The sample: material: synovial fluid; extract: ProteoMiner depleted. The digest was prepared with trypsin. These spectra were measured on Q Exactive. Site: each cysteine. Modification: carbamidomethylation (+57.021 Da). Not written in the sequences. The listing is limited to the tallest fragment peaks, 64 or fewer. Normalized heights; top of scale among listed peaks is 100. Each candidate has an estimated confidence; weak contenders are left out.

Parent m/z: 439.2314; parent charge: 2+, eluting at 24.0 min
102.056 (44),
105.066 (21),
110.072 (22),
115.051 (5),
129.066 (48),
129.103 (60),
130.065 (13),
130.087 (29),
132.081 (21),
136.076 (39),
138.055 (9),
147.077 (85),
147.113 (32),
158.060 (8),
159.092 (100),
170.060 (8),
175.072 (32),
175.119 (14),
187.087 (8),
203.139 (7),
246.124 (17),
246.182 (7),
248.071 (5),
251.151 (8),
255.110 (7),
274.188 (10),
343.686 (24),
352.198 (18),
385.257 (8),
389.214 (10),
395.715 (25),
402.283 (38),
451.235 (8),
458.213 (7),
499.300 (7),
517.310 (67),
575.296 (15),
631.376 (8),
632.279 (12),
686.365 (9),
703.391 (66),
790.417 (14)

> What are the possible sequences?
SSWDRVK
Match probability: 0.99
Also possible: none close

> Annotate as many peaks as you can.
129.103	y1-H2O+
130.087	y1-NH3+
147.077	a2+
147.113	y1+
159.092	imm. W
175.072	b2+
246.182	y2+
343.686	y5-NH3++
352.198	y5++
385.257	y3-NH3+
395.715	y6++
402.283	y3+
458.213	int WDR
499.300	y4-H2O+
517.310	y4+
632.279	b5+
686.365	y5-NH3+
703.391	y5+
790.417	y6+

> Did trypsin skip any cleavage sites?
1 missed: after R5.